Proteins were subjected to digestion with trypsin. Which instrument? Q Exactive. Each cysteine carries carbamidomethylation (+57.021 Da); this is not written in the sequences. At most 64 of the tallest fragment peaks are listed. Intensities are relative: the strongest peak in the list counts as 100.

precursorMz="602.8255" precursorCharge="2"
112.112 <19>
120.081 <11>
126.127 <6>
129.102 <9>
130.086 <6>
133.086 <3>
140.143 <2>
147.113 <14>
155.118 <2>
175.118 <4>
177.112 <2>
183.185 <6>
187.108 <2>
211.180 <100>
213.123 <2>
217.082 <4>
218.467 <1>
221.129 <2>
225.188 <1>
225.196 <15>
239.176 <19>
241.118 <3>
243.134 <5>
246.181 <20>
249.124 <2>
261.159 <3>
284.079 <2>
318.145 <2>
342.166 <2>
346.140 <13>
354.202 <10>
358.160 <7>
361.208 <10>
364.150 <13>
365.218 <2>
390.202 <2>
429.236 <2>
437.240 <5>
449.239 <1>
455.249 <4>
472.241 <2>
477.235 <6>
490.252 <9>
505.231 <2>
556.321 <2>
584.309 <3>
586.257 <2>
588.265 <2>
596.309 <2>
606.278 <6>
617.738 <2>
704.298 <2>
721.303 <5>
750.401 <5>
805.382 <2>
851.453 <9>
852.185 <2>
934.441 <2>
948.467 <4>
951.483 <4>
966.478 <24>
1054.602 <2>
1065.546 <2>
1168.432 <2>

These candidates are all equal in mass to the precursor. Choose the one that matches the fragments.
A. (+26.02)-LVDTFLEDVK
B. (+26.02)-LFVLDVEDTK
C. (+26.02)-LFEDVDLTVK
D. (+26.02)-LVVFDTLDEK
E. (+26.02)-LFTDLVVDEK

A ((+26.02)-LVDTFLEDVK).

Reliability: fairly high, 85%
Ion assignments: 112.11 a1 | 120.08 imm F | 129.10 y1-H2O | 130.09 y1-NH3 | 147.11 y1 | 211.18 a2 | 217.08 internal DT | 221.13 internal TF-CO | 239.18 b2 | 243.13 internal LE | 246.18 y2 | 249.12 internal TF | 261.16 internal FL | 346.14 internal DTF-H2O | 354.20 b3 | 358.16 internal LED | 361.21 y3 | 364.15 internal DTF | 390.20 internal FLE | 437.24 b4-H2O | 455.25 b4 | 472.24 y4-H2O | 477.24 internal DTFL | 490.25 y4 | 505.23 internal FLED | 584.31 b5-H2O | 750.40 y6 | 851.45 y7 | 948.47 y8-H2O | 966.48 y8 | 1065.55 y9